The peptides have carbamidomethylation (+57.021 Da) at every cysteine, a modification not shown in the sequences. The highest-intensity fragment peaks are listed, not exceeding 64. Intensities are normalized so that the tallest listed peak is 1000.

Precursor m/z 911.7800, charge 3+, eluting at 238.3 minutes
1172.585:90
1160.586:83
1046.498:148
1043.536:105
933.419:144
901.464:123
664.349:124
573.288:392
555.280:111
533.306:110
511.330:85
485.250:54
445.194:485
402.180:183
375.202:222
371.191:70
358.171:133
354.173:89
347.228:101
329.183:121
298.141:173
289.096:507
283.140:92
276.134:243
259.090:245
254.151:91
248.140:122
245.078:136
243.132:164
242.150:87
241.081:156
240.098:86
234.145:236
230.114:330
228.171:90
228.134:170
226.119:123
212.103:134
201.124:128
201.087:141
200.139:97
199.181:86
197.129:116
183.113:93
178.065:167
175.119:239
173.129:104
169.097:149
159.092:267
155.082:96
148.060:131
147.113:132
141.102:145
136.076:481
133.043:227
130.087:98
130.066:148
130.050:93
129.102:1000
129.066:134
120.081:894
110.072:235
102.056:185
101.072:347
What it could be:
1. QFVQWDELLCQLEAATQVKPAEE isolated at M+1, strong, 90%
Mods: only the fixed ones; Chemical formula: C121H186N30O40S; Explained intensity: 44%; Protein match: Dynactin subunit 3 (DCTN3, O75935); Position in protein: 164-186; Observed mass: 2732.318 Da (M+1 peak)
Peaks accounted for:
1172.585:90 y(11)
1160.586:83 unknown
1046.498:148 b(8)
1043.536:105 y(10)
933.419:144 b(7)
901.464:123 y(8)
664.349:124 unknown
573.288:392 y(5)
555.280:111 y(5)-H2O
533.306:110 unknown
511.330:85 unknown
485.250:54 b(4)-H2O
445.194:485 y(4)
402.180:183 LCQ internal
375.202:222 b(3)
371.191:70 QLE internal
358.171:133 b(3)-NH3
354.173:89 unknown
347.228:101 unknown
329.183:121 TQV internal
298.141:173 PAE internal
289.096:507 unknown
283.140:92 unknown
276.134:243 b(2)
259.090:245 y(2)-H2O
254.151:91 unknown
248.140:122 a(2)
245.078:136 unknown
243.132:164 unknown
242.150:87 unknown
241.081:156 unknown
240.098:86 unknown
234.145:236 unknown
230.114:330 unknown
228.171:90 unknown
228.134:170 unknown
226.119:123 unknown
212.103:134 unknown
201.124:128 unknown
201.087:141 unknown
200.139:97 unknown
199.181:86 unknown
197.129:116 unknown
183.113:93 unknown
178.065:167 unknown
175.119:239 unknown
173.129:104 unknown
169.097:149 unknown
159.092:267 imm W
155.082:96 unknown
148.060:131 y(1)
147.113:132 unknown
141.102:145 unknown
136.076:481 unknown
133.043:227 imm C(cam)
130.087:98 unknown
130.066:148 unknown
130.050:93 y(1)-H2O
129.102:1000 unknown
129.066:134 unknown
120.081:894 imm F
110.072:235 unknown
102.056:185 imm E
101.072:347 a(1)

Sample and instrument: Source organism: Homo sapiens. The sample: material: peripheral blood mononuclear cells; treatment: inflammatory stimulation; extract: nuclear proteins; method: Q Exactive LC-MS/MS. Peptide fragmentation: HCD.